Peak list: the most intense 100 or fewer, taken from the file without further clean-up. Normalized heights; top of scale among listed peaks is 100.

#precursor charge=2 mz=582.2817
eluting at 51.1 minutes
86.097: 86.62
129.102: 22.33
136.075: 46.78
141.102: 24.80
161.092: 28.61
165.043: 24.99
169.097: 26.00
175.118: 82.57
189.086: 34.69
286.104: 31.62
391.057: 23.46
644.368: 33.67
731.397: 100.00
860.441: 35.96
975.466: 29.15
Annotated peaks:
175.118  y1 +R
644.368  y5
731.397  y6 +S
860.441  y7 +E
975.466  y8 +D
189.086  b2 +TS
286.104  b3-H2O
161.092  a2
86.097  Imm-L/I
Ranking:
- TSDESENLLR (confident)
Mods: none | Molecular formula: C46H78N14O21 | Share of listed intensity explained: 73% | Protein match: threonine--tRNA ligase (CHLRE_10g421600v5, A0A2K3D985) | Organism: Chlamydomonas reinhardtii | Neutral mass: 1162.549 Da | Order not fixed by the main ion series: T1-S2, E6-L9

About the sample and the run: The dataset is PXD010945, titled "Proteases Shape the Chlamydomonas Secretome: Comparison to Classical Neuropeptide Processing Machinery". This one is from Chlamydomonas reinhardtii. Recorded for this sample: material: soluble secretome of mating gametes; extract: SDS-PAGE gel slice, tryptic digest. Cleavage enzyme: trypsin. Recorded on Orbitrap Fusion.